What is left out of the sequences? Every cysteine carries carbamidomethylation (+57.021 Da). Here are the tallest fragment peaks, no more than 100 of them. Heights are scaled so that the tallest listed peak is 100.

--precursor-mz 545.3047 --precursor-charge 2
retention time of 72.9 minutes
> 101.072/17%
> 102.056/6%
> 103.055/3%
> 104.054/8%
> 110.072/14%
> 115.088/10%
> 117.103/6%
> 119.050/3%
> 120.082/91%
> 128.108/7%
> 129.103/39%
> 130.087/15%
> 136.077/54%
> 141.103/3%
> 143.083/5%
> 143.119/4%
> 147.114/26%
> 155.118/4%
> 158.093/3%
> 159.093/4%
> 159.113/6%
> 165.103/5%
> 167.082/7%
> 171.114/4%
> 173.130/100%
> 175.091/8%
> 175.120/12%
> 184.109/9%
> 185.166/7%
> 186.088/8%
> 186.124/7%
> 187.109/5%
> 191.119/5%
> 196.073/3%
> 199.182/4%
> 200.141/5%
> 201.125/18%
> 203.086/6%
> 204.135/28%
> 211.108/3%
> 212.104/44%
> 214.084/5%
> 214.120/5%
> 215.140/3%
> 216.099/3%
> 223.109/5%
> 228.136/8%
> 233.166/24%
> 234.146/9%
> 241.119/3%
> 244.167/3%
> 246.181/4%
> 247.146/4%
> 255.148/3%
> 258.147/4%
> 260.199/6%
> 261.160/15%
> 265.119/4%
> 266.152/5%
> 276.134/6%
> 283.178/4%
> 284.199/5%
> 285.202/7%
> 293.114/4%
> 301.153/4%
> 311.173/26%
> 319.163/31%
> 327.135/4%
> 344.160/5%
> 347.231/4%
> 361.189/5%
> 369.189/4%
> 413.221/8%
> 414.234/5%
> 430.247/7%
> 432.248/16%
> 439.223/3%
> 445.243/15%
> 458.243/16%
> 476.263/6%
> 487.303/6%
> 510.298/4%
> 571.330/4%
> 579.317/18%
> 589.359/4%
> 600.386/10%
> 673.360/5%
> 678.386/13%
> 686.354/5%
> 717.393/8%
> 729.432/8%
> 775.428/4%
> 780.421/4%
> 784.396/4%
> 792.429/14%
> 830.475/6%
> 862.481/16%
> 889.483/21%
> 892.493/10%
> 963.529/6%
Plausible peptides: {"TVPNVFIN[Deamidated]GK": "99%"}
Modified residues: deamidation on N8
Chemical formula: C50H80N12O15
Taxon: Candida albicans
Observed mass: 1088.595 Da
Order taken from the database: T1-V2
Interpreted peaks: 120.082 -> Imm-F | 129.103 -> y1-H2O | 130.087 -> y1-NH3 | 147.114 -> y1 | 173.130 -> a2 | 186.124 -> y2-H2O | 187.109 -> y2-NH3 | 201.125 -> b2 | 204.135 -> y2 | 301.153 -> y3-H2O | 311.173 -> int. VPN | 319.163 -> y3 | 361.189 -> int. NVF | 414.234 -> y4-H2O | 432.248 -> y4 | 445.243 -> y8²⁺ | 458.243 -> int. PNVF | 571.330 -> int. PNVFI | 579.317 -> y5 | 678.386 -> y6 | 686.354 -> int. PNVFIN[Deamidated] | 792.429 -> y7 | 889.483 -> y8

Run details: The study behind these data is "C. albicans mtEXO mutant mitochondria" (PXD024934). Species: Candida albicans. Sample conditions: material: isolated mitochondria; extract: FASP trypsin digest. The digesting enzyme was trypsin. The instrument was LTQ Orbitrap Elite, and the fragmentation method was HCD.